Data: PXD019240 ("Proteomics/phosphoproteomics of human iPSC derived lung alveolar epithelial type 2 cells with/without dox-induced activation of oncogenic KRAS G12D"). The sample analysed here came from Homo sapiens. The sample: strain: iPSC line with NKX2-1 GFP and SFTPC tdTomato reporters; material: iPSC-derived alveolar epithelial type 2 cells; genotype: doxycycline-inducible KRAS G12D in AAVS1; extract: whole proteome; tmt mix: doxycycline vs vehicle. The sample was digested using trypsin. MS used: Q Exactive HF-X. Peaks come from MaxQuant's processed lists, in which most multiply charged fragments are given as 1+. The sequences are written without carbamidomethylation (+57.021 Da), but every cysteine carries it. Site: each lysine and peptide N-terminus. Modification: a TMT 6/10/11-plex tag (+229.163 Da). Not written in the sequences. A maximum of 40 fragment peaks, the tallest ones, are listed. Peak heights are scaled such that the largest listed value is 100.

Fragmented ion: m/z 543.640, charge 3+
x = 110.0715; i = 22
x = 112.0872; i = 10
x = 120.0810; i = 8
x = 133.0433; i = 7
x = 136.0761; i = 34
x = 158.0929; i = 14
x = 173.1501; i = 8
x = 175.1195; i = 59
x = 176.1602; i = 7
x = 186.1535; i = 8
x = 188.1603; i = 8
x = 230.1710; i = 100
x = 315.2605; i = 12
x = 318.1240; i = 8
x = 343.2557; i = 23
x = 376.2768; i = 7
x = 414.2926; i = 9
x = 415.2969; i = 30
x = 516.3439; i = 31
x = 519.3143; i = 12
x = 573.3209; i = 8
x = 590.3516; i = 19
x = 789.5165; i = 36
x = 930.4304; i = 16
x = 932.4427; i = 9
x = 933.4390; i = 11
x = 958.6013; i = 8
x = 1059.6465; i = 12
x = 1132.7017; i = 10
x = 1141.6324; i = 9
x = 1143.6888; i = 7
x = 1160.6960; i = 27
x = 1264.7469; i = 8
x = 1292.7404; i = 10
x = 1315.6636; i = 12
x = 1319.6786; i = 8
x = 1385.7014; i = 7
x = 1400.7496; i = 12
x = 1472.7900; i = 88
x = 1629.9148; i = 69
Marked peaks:
175.1195 → y1+ +R
343.2557 → b1+ +L
958.6013 → b4+ +EKE
1059.6465 → b5+ +T
1160.6960 → b6+ +T
158.0929 → y1-NH3+
315.2605 → a1+
1132.7017 → a6+
112.0872 → imm(R-NH3)
136.0761 → imm(Y)
230.1710 → tag ion
ID: LEKETTMYR (confidence 99%)
Elemental formula: C66[13C]8H123N15[15N]2O21S
Calculated monoisotopic mass: 1627.9009 Da
Matched intensity: 38%
Order not fixed by the main ion series: E2-E4, M7-Y8